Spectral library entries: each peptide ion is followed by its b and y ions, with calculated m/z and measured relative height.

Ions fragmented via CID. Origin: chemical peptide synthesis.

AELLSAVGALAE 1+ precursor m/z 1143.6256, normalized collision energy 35
[427.255,1] <b4>
[559.309,6] <y6>
[585.324,3] <b6>
[630.346,3] <y7>
[684.393,15] <b7>
[717.378,4] <y8>
[741.414,6] <b8>
[812.451,60] <b9>
[830.462,2] <y9>
[925.535,100] <b10>
[943.546,2] <y10>
[996.572,88] <b11>

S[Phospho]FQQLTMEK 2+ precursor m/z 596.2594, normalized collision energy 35
[276.155,16] <y2>
[315.074,14] <b2>
[407.196,48] <y3>
[439.226,21] <y7^2>
[443.133,20] <b3>
[508.244,100] <y4>
[571.191,21] <b4>
[621.328,47] <y5>
[684.275,55] <b5>
[749.386,80] <y6>
[785.323,10] <b6>
[877.445,30] <y7>
[916.363,6] <b7>
[1024.513,2] <y8>
[1045.406,11] <b8>

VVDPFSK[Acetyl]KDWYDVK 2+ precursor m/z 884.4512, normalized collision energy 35
[314.171,2] <b3>
[361.208,3] <y3>
[524.271,3] <y4>
[558.292,1] <b5>
[605.809,6] <y9^2>
[645.324,2] <b6>
[679.343,4] <y10^2>
[704.351,1] <b11^2>
[710.351,20] <y5>
[727.869,100] <y11^2>
[761.864,4] <b12^2>
[785.383,18] <y12^2>
[811.398,4] <b13^2>
[815.430,6] <b7>
[825.378,8] <y6>
[834.917,4] <y13^2>
[943.525,2] <b8>
[953.473,9] <y7>
[1058.552,13] <b9>
[1123.578,4] <y8>
[1210.610,18] <y9>
[1244.631,3] <b10>
[1357.679,2] <y10>
[1407.694,3] <b11>
[1454.731,6] <y11>
[1522.721,19] <b12>
[1569.758,2] <y12>
[1621.790,4] <b13>

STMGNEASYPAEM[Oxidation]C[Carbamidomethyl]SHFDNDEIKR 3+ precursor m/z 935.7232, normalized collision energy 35
[303.214,1] <y2>
[377.149,2] <b4>
[416.298,4] <y3>
[491.192,3] <b5>
[518.757,2] <y8^2>
[545.341,10] <y4>
[587.286,5] <y9^2>
[620.234,7] <b6>
[660.367,3] <y5>
[691.272,5] <b7>
[710.817,3] <y11^2>
[774.410,19] <y6>
[778.304,3] <b8>
[784.335,12] <y12^2>
[848.856,8] <y13^2>
[884.375,8] <y14^2>
[885.332,4] <b16^2>
[889.437,11] <y7>
[941.367,2] <b9>
[958.866,1] <b17^2>
[1014.433,54] <y16^2>
[1016.380,40] <b18^2>
[1036.506,4] <y8>
[1038.420,3] <b10>
[1057.949,91] <y17^2>
[1093.468,100] <y18^2>
[1109.457,1] <b11>
[1130.914,4] <b20^2>
[1157.989,31] <y19^2>
[1173.565,2] <y9>
[1215.010,17] <y20^2>
[1238.499,1] <b12>
[1260.597,2] <y10>
[1309.041,13] <y22^2>

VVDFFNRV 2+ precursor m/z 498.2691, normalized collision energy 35
[199.144,26] <b2>
[268.153,6] <y4^2>
[274.187,2] <y2>
[314.171,16] <b3>
[388.230,13] <y3>
[399.201,8] <y6^2>
[439.730,70] <b7^2>
[448.735,64] <y7^2>
[461.239,14] <b4>
[535.299,26] <y4>
[608.308,6] <b5>
[682.367,20] <y5>
[722.351,2] <b6>
[797.394,100] <y6>
[878.452,16] <b7>
[896.462,6] <y7>

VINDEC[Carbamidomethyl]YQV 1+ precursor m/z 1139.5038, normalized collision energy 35
[409.208,2] <y3>
[442.230,3] <b4>
[569.239,10] <y4>
[571.272,7] <b5>
[698.281,2] <y5>
[731.303,19] <b6>
[813.308,3] <y6>
[894.366,44] <b7>
[927.351,15] <y7>
[1022.425,100] <b8>
[1040.435,1] <y8>

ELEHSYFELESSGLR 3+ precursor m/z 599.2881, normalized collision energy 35
[175.119,4] <y1>
[216.632,5] <y4^2>
[243.134,12] <b2>
[288.203,7] <y2>
[324.669,4] <y6^2>
[345.224,42] <y3>
[372.177,12] <b3>
[380.169,4] <b6^2>
[381.211,14] <y7^2>
[432.257,37] <y4>
[445.733,5] <y8^2>
[453.703,7] <b7^2>
[509.235,19] <b4>
[518.225,26] <b8^2>
[519.289,96] <y5>
[574.767,72] <b9^2>
[639.288,100] <b10^2>
[644.314,2] <y11^2>
[648.331,60] <y6>
[682.804,37] <b11^2>
[712.844,5] <y12^2>
[726.320,16] <b12^2>
[754.831,5] <b13^2>
[759.331,25] <b6>
[761.415,16] <y7>
[777.365,2] <y13^2>
[811.373,11] <b14^2>
[833.907,4] <y14^2>
[890.458,4] <y8>
[906.399,11] <b7>
[1035.442,18] <b8>
[1148.526,5] <b9>

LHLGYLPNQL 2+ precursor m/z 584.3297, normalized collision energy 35
[251.150,5] <b2>
[260.160,5] <y2>
[364.234,5] <b3>
[374.203,3] <y3>
[421.256,1] <b4>
[454.753,5] <b8^2>
[471.256,84] <y4>
[518.782,77] <b9^2>
[527.788,2] <y9^2>
[697.403,100] <b6>
[794.456,3] <b7>
[804.425,2] <y7>
[908.499,9] <b8>
[917.509,3] <y8>
[1036.557,3] <b9>

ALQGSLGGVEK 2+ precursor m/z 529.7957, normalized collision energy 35
[185.128,11] <b2>
[276.155,5] <y2>
[313.187,15] <b3>
[370.208,4] <b4>
[375.224,1] <y3>
[432.245,9] <y4>
[437.735,100] <y9^2>
[457.241,4] <b5>
[489.267,31] <y5>
[494.277,6] <y10^2>
[570.325,10] <b6>
[602.351,10] <y6>
[627.346,5] <b7>
[689.383,11] <y7>
[746.404,76] <y8>
[783.436,5] <b9>
[874.463,32] <y9>
[912.479,6] <b10>

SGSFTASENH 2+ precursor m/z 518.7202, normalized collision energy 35
[156.077,6] <y1>
[232.093,13] <b3>
[270.120,10] <y2>
[379.161,14] <b4>
[399.162,19] <y3>
[403.177,13] <y7^2>
[446.693,29] <y8^2>
[475.204,4] <y9^2>
[480.209,29] <b5>
[486.194,96] <y4>
[551.246,20] <b6>
[557.231,86] <y5>
[638.278,19] <b7>
[658.279,100] <y6>
[767.321,11] <b8>
[805.348,30] <y7>
[881.364,6] <b9>
[892.380,10] <y8>

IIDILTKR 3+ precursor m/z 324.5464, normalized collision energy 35
[227.175,10] <b2>
[315.719,7] <y5^2>
[342.202,2] <b3>
[373.232,100] <y6^2>
[404.262,2] <y3>
[429.774,86] <y7^2>
[517.346,2] <y4>